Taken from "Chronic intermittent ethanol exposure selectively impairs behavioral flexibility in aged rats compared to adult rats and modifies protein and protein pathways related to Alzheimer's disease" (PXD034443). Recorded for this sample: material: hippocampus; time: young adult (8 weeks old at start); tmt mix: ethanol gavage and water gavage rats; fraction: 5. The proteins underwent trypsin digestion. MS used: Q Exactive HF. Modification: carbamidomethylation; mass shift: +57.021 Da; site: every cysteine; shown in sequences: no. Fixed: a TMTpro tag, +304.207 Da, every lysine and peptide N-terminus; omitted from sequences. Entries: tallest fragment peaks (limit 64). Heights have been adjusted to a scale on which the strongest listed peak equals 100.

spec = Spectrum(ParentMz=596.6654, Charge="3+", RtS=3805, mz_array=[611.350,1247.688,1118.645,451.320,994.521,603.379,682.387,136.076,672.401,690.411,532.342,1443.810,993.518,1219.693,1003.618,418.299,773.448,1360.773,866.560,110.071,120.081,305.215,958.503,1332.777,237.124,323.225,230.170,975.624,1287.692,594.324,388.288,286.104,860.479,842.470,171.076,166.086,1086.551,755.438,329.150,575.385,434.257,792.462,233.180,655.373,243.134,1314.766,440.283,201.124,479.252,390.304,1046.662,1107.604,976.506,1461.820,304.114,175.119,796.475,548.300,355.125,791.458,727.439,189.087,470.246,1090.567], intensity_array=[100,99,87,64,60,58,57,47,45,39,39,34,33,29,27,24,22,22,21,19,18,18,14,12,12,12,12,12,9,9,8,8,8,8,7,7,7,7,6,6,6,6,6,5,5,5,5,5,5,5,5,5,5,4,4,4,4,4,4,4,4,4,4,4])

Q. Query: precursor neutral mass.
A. Take the m/z, subtract 1.00728, multiply what remains by 3, and you get 1786.974 Da.

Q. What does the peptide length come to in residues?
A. Its length is 11 residues.

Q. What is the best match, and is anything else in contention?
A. INASTSDLACK
Match probability: 99%

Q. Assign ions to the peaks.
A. 611.35 y2, 451.32 y1, 603.38 b3, 682.39 y3, 672.40 b4-H2O, 690.41 b4, 532.34 b2, 993.52 b7, 418.30 b1, 773.45 b5-H2O, 305.22 tag ion, 594.32 y2-NH3, 286.10 internal-TSD-H2O, 860.48 b6-H2O, 171.08 internal-ST-H2O, 575.39 a3, 390.30 a1, 304.11 internal-TSD, 791.46 b5, 189.09 internal-ST

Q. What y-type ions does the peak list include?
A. y1, y2 and y3.

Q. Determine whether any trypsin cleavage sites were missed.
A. Zero missed sites.